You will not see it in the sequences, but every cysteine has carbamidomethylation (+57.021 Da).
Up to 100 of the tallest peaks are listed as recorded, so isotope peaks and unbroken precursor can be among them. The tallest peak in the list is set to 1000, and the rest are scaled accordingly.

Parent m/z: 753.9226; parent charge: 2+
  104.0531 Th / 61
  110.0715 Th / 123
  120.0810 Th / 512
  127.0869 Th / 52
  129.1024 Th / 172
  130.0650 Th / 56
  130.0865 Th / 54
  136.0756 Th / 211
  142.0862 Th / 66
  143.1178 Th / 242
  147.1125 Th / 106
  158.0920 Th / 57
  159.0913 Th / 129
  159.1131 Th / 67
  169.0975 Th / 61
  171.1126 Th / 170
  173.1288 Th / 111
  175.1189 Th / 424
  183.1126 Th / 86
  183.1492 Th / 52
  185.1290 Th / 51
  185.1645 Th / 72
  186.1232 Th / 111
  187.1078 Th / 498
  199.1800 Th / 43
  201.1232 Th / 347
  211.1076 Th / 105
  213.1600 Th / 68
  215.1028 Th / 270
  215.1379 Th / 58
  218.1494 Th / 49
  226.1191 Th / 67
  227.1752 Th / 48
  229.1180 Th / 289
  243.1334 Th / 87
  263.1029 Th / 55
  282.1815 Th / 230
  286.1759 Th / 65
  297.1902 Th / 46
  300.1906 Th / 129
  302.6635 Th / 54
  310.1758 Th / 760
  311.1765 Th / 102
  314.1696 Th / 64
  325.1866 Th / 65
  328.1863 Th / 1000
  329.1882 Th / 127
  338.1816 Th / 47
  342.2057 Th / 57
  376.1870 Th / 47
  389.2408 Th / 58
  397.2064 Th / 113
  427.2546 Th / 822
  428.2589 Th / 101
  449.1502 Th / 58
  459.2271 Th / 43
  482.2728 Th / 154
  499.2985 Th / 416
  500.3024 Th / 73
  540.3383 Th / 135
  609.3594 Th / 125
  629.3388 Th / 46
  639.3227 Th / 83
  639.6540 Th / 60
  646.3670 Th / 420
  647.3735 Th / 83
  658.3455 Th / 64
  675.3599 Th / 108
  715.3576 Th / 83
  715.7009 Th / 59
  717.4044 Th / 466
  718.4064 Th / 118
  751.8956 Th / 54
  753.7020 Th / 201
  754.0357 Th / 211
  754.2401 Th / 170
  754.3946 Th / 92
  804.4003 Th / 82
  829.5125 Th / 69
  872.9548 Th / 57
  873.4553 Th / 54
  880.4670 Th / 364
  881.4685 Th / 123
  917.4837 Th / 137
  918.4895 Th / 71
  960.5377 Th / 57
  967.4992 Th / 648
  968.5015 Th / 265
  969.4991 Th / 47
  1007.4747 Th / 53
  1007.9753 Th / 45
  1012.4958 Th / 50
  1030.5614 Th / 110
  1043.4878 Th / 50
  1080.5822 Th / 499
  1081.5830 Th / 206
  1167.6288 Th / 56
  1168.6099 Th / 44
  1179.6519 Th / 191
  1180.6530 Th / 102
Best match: (+42.01)-VSVVLSYAFPGAVR - 0.99
Modifications: acetylation on the N-terminus
Calculated mass: 1505.8242 Da
Intensity explained: 70%
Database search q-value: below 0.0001
Neutral mass: 1505.831 Da
Fragment annotation: {"175.1189": "y1 +R", "499.2985": "y5", "646.3670": "y6 +F", "717.4044": "y7 +A", "880.4670": "y8 +Y", "967.4992": "y9 +S", "1080.5822": "y10 +L", "1179.6519": "y11 +V", "142.0862": "b1 +(+42.01)-V", "229.1180": "b2 +S", "328.1863": "b3 +V", "427.2546": "b4 +V", "540.3383": "b5 +L", "158.0920": "y1-NH3", "482.2728": "y5-NH3", "629.3388": "y6-NH3", "211.1076": "b2-H2O", "310.1758": "b3-H2O", "609.3594": "b6-H2O", "201.1232": "a2", "300.1906": "a3", "143.1178": "int. AV-CO", "159.1131": "int. SV-CO", "169.0975": "int. SV-H2O", "171.1126": "int. AV", "185.1645": "int. VL-CO", "187.1078": "int. SV", "213.1600": "int. VL", "226.1191": "int. PGA", "286.1759": "int. SVV", "325.1866": "int. PGAV", "120.0810": "immonium F", "136.0756": "immonium Y", "311.1765": "b3-H2O+i", "329.1882": "b3+i", "428.2589": "b4+i", "500.3024": "y5+i", "647.3735": "y6+i", "718.4064": "y7+i", "881.4685": "y8+i", "968.5015": "y9+i", "969.4991": "y9+2i", "1081.5830": "y10+i", "1180.6530": "y11+i"}

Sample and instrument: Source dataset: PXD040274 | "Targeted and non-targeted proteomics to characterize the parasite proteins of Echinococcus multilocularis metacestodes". The biological material was derived from Echinococcus multilocularis. Sample details: material: metacestode vesicle tissue; method: nanoLC C18, Q Exactive, data-dependent label-free. Enzymatic digestion was performed using trypsin. Precursor fragmentation: HCD.